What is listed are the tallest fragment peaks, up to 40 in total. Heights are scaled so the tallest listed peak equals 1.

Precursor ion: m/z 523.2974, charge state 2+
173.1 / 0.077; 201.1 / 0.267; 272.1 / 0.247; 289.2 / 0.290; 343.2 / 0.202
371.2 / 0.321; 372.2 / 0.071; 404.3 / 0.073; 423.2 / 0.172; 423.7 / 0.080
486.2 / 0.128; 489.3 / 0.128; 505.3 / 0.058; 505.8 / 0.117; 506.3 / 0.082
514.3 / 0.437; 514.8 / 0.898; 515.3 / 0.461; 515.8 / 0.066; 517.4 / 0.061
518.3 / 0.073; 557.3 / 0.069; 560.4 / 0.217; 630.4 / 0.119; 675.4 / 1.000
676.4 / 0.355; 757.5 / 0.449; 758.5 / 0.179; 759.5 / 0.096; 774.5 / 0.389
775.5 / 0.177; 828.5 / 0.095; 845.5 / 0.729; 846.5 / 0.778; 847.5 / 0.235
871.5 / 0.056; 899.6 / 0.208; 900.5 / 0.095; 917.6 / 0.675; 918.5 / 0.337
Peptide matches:
- KASEIIDAAK, 99%
Chemical formula: C45H80N12O16
Error: -1.2 ppm
Cleavages seen: 9 of 9
From protein: Cell division protein (Blon_0355, B7GMX3)
Location: 258-267
Protein's organism: Bifidobacterium longum
Order taken from the database: none
Marked peaks:
- 201.1: y2-NH3
- 272.1: y3-NH3
- 289.2: y3
- 404.3: y4
- 423.7: y8²⁺
- 514.3: p-H2O²⁺
- 517.4: y5
- 630.4: y6
- 757.5: b7
- 758.5: b7 13C
- 759.5: y7
- 828.5: b8
- 846.5: y8
- 847.5: y8 13C
- 871.5: a9
- 899.6: b9
- 917.6: y9
- 918.5: y9 13C

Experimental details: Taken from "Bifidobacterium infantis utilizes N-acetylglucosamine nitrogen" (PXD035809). The study's record names Bifidobacterium longum subsp. infantis and Bifidobacterium longum subsp. infantis ATCC 15697 = JCM 1222 = DSM 20088. The sample: strain: ATCC 15697 (UMA 272); material: cells; medium: modified MRS with L-cysteine 0.03% only; time: mid-exponential phase. Digested with trypsin. For these measurements the instrument was Orbitrap Fusion. Fragment m/z values are accurate only to about 0.5.